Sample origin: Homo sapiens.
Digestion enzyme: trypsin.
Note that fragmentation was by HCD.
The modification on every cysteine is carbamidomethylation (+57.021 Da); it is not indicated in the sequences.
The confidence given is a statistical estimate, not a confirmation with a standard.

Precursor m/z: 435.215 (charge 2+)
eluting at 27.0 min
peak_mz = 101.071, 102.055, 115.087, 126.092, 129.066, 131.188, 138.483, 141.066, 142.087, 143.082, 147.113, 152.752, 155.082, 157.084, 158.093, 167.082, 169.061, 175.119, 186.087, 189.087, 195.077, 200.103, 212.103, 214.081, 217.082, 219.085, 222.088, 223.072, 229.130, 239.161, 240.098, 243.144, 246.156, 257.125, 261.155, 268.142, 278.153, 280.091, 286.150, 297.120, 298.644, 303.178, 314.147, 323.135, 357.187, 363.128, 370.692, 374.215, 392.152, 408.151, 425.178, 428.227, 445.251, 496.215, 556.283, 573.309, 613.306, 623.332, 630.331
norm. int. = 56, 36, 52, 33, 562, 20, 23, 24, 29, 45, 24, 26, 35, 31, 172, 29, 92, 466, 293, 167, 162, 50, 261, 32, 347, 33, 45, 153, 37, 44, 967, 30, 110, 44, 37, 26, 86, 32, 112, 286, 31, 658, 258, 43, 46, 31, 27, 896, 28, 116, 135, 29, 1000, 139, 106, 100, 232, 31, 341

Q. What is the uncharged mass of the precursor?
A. The calculation (m/z − 1.00728) × 2 returns 868.415 Da.

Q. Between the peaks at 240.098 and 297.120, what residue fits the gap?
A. Here the gap is 57.022, a match for glycine (G) with its residue mass of 57.021.

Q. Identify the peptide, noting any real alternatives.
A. (pyro)-QQGQAAGAR
Probability correct: 0.99

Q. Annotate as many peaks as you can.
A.
101.071 → imm Q
115.087 → internal AA-28
129.066 → internal AG
143.082 → internal AA
158.093 → y1-17
175.119 → y1
186.087 → internal QG
200.103 → internal QA
212.103 → a2
222.088 → b2-18
223.072 → b2-17
229.130 → y2-17
240.098 → b2
246.156 → y2
257.125 → internal GQA
280.091 → b3-17
286.150 → y3-17
297.120 → b3
303.178 → y3
314.147 → internal QGQ
357.187 → y4-17
374.215 → y4
408.151 → b4-17
425.178 → b4
428.227 → y5-17
445.251 → y5
496.215 → b5
556.283 → y6-17
573.309 → y6
613.306 → y7-17
630.331 → y7